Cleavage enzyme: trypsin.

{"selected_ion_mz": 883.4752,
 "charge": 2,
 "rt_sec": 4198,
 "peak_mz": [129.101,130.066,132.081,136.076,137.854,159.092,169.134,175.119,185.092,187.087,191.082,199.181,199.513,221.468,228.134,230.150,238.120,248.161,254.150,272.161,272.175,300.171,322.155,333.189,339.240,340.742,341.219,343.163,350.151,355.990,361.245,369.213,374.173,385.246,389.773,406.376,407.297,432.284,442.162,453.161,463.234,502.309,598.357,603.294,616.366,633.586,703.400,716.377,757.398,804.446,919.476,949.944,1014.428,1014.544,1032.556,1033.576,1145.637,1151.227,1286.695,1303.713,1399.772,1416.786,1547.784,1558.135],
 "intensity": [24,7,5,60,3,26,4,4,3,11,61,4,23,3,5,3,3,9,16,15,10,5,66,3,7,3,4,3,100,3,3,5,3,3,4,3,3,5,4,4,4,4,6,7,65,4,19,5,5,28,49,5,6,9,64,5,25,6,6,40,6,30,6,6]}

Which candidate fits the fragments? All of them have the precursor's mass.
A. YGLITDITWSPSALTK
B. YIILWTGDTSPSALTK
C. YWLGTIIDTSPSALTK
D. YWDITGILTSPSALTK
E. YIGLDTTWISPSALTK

(C)
b and y ions with a match: 5 for A, 7 for B, 13 for C, 8 for D and 5 for E.

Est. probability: 0.99
Assignments: 129.101 is y_1-18, 136.076 is imm. Y, 159.092 is imm. W, 185.092 is internal-SP, 230.150 is y_2-18, 248.161 is y_2, 254.150 is internal-LGT-18, 272.161 is internal-LGT, 272.175 is internal-WL-28, 300.171 is internal-WL, 322.155 is a_2, 343.163 is internal-SPSA, 350.151 is b_2, 361.245 is y_3, 369.213 is internal-PSAL, 385.246 is internal-LGTI, 432.284 is y_4, 463.234 is b_3, 598.357 is y_6-18, 603.294 is b_5-18, 616.366 is y_6, 703.400 is y_7, 716.377 is b_6-18, 804.446 is y_8, 919.476 is y_9, 1014.544 is y_10-18, 1032.556 is y_10, 1145.637 is y_11, 1286.695 is y_13-17, 1303.713 is y_13, 1399.772 is y_14-17, 1416.786 is y_14